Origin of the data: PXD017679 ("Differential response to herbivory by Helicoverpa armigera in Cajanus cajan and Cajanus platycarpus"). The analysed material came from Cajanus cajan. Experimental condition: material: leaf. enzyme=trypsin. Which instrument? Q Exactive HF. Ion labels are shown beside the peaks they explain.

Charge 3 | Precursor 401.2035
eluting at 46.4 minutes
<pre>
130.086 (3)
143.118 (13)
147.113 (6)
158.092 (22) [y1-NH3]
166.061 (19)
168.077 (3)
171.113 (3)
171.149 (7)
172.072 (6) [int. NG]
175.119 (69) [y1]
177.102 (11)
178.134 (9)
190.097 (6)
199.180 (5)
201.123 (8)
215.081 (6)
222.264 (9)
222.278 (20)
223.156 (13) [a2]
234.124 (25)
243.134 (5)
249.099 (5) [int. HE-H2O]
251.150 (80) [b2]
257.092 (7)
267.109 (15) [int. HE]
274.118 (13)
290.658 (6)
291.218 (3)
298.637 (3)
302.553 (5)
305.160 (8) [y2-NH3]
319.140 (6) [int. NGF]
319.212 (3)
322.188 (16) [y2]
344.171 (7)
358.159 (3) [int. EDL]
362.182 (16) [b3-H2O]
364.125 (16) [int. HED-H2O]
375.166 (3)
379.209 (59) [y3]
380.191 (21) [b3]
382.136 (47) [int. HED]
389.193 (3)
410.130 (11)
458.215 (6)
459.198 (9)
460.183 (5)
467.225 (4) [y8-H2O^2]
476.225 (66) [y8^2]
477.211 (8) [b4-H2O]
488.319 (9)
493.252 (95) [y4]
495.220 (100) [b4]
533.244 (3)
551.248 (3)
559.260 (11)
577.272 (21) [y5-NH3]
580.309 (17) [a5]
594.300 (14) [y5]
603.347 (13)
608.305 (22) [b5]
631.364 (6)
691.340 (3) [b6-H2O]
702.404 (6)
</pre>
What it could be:
  LHEDLTNGFR	confident
Elemental formula: C52H80N16O17
Theoretical neutral mass: 1200.5887 Da
Precursor mass error: -0.1 ppm
Matched intensity: 72%
Cleavages seen: 8 of 9
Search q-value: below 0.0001
Precursor neutral mass: 1200.589 Da
Order not fixed by the main ion series: L1-H2